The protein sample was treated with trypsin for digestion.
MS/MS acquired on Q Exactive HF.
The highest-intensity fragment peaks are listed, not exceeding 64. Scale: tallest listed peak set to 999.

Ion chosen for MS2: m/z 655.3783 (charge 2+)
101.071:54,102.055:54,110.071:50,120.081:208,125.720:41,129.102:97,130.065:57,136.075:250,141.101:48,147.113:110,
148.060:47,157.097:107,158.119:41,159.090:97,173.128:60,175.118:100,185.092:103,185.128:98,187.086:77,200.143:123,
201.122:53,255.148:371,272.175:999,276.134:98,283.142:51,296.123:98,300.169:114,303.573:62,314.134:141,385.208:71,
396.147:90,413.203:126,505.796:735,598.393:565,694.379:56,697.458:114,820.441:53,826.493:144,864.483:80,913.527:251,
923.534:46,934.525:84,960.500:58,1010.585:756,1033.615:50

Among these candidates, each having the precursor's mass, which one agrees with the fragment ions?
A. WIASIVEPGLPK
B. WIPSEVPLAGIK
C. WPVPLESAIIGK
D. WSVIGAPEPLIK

Answer: B (WIPSEVPLAGIK). Totals of matched b and y ions: 4 for A, 8 for B, 1 for C and 1 for D.

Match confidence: 99%
What each peak is: imm. E 102.055 | y1-H2O 129.102 | y1 147.113 | internal PS-CO 157.097 | imm. W 159.090 | internal PS 185.092 | internal LA 185.128 | a2 272.175 | internal PSE-H2O 296.123 | b2 300.169 | internal PSE 314.134 | internal PSEV 413.203 | y10^2 505.796 | y6 598.393 | y7 697.458 | y8 826.493 | y9 913.527 | y10 1010.585